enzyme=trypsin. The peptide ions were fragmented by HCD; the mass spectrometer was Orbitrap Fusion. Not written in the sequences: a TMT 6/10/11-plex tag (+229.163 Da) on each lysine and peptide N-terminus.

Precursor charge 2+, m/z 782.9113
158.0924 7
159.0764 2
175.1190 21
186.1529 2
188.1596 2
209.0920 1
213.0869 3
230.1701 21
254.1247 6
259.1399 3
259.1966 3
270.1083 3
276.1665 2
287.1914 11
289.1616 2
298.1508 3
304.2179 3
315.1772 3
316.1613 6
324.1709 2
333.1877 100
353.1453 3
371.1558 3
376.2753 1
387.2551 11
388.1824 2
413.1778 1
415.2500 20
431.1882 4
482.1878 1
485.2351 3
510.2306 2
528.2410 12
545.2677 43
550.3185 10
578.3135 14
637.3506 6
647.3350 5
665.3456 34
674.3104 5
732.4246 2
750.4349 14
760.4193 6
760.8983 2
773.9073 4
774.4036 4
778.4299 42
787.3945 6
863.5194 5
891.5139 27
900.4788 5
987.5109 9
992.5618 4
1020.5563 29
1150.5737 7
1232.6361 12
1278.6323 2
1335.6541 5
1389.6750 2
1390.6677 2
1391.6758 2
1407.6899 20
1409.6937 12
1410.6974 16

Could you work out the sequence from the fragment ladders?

The 2+ precursor ion, m/z 782.9113, has neutral mass 1563.808 Da.

y-ion ladder, read starting at the C-terminus, from H2O plus a proton (19.018):
y1 175.1190: +156.1012 = R
y2 276.1665: +101.0475 = T
y3 333.1877: +57.0212 = G
y5 545.2677: +212.0800 = a gap that fits D + P (order open)
y6 674.3104: +129.0427 = E
y7 787.3945: +113.0841 = L/I
y8 900.4788: +113.0843 = L/I
y9 987.5109: +87.0321 = S
y10 1150.5737: +163.0628 = Y
y11 1278.6323: +128.0586 = Q
From the final y ion to the full peptide (MH+): 286.18 = G with the terminal +229.16

The b series is read from the N-terminus and starts from a proton (1.007):
b1 287.1914: +286.1841 = G with the terminal +229.16
b2 415.2500: +128.0586 = Q
b3 578.3135: +163.0635 = Y
b4 665.3456: +87.0321 = S
b5 778.4299: +113.0843 = L/I
b6 891.5139: +113.0840 = L/I
b7 1020.5563: +129.0424 = E
b9 1232.6361: +212.0798 = a gap that fits D + P (order open)
Beyond the last b ion, up to the whole peptide (MH+, less water): 314.17 = a stretch of undetermined residues

Combined: GQYSLLE<gap 212.0798>GTR. These steps give only the mass of each gap. Each L may be isoleucine.

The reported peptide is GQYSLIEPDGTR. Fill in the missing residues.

- PD: calculated 212.080, observed 212.0798
Calculated mass 1563.810 Da; observed 1563.808 Da.

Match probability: 99%
Interpreted peaks: y1+ (175.12), y2+ (276.17), y3+ (333.19), y5+ (545.27), y6+ (674.31), y7+ (787.39), y8+ (900.48), y9+ (987.51), y10+ (1150.57), y11+ (1278.63), b1+ (287.19), b2+ (415.25), b3+ (578.31), b4+ (665.35), b5+ (778.43), b6+ (891.51), b7+ (1020.56), b9+ (1232.64), y1-NH3+ (158.09), y2-NH3+ (259.14), y3-H2O+ (315.18), y3-NH3+ (316.16), y4-NH3+ (431.19), y5-NH3+ (528.24), b4-H2O+ (647.34), b5-H2O+ (760.42), a1+ (259.20), a2+ (387.26), a3+ (550.32), a4+ (637.35), a5+ (750.43), a6+ (863.52), a7+ (992.56), precursor-H2O++ (773.91), precursor-NH3++ (774.40), int GT (159.08), int PD (213.09), int PDG (270.11), int PDGT (371.16), intact tag (230.17)